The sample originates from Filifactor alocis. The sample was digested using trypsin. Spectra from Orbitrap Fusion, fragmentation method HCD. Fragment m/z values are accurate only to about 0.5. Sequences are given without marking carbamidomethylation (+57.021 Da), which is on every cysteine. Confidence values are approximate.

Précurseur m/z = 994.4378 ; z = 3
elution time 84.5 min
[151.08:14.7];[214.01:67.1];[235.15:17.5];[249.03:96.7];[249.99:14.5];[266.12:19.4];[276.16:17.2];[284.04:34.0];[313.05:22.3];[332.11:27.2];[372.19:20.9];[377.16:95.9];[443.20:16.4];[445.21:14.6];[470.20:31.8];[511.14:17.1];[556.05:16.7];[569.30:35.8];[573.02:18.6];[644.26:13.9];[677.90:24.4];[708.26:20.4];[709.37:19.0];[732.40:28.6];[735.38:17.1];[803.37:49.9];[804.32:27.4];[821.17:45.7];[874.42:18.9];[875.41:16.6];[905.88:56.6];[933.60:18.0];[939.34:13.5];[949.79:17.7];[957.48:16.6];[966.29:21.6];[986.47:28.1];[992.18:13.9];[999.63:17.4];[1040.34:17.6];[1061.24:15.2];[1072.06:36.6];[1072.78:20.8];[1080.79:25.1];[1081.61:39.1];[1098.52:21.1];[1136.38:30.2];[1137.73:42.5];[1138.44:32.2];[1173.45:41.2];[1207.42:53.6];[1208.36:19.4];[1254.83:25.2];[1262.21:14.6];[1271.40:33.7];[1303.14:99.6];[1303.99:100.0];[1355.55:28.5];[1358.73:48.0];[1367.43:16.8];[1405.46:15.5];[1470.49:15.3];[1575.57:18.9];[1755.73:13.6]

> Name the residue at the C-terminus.
It is lysine (K).

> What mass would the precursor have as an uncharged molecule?
The value is 2980.292 Da, the product of (m/z − 1.00728) and 3.

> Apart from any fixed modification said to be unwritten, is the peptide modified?
Yes, list oxidation on M2 and oxidation on M18.

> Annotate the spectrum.
284.04 y2, 470.20 y4, 569.30 y5, 732.40 y6, 803.37 y7, 874.42 y8, 511.14 y9^2, 1136.38 y10, 1207.42 y11, 677.90 y12^2, 735.38 y13^2, 999.63 y18^2, 1137.73 y20^2, 1173.45 y21^2, 1254.83 y22^2, 1303.14 y23^2, 1367.43 y24^2, 249.03 b2, 377.16 b3, 708.26 b6, 821.17 b7, 1098.52 b9, 266.12 y2-H2O, 933.60 y17-H2O^2, 966.29 b8-H2O, 1080.79 y19^2 or b19-H2O^2, 1208.36 y11 13C

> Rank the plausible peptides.
TM[Oxidation]QPYAIYNEDGLDFADM[Oxidation]AAYVADHK - very strong

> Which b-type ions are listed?
b2, b3, b6, b7 and b9.

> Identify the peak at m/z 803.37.
Ion: y7. m/z: 803.37. Corresponds to the last 7 residues (AYVADHK), charge 1+.

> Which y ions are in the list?
y2, y4, y5, y6, y7, y8, y9, y10, y11, y12, y13, y18, y20, y21, y22, y23 and y24.